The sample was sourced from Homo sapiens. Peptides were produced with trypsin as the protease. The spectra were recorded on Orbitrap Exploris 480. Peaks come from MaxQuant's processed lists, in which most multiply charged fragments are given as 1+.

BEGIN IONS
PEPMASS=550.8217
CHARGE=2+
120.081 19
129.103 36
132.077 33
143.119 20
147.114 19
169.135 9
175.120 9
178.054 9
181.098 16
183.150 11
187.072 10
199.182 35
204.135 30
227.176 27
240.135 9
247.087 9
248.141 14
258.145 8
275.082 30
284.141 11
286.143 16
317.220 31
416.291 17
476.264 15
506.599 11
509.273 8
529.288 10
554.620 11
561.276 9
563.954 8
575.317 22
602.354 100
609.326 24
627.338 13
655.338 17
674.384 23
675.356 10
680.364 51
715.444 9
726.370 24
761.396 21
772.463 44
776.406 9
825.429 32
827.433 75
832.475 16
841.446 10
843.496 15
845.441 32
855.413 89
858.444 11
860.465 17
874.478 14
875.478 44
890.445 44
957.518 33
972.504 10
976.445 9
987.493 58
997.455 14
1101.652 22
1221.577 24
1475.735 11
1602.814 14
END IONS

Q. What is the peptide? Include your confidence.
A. GSLAGIGEVLGK
Confidence: firm, 99%

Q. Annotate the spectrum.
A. [(129.103, "y(1)-H2O"), (147.114, "y(1)"), (204.135, "y(2)"), (240.135, "b(3)-H2O"), (258.145, "b(3)"), (317.220, "y(3)"), (416.291, "y(4)"), (602.354, "y(6)"), (715.444, "y(7)"), (772.463, "y(8)"), (843.496, "y(9)")]

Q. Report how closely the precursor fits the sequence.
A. Compared with the calculated m/z (550.8191), the error amounts to +4.7 ppm.

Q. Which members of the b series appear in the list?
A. b3.

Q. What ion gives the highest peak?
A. m/z 602.354 = y(6); the last 6 residues (GEVLGK), charge 1+.